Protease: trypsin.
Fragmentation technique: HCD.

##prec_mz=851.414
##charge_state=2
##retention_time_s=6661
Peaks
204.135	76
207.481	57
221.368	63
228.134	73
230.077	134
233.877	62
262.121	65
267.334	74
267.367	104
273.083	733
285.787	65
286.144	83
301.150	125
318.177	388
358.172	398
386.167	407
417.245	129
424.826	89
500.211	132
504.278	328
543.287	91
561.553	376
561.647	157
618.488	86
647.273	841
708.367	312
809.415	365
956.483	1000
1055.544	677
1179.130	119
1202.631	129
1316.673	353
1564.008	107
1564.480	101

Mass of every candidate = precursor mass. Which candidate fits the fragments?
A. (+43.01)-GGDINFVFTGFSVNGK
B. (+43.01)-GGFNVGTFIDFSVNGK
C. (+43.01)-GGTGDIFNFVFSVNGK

A, that is, (+43.01)-GGDINFVFTGFSVNGK.

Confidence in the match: 99%
Ion assignments: y2 +GK (204.135), y3 +N (318.177), y4 +V (417.245), y5 +S (504.278), y7 +GF (708.367), y8 +T (809.415), y9 +F (956.483), y10 +V (1055.544), y11 +F (1202.631), y12 +N (1316.673), b3 +(+43.01)-GGD (273.083), b4 +I (386.167), b5 +N (500.211), b6 +F (647.273), y3-NH3 (301.150), a4 (358.172), IN internal (228.134), NF internal (262.121)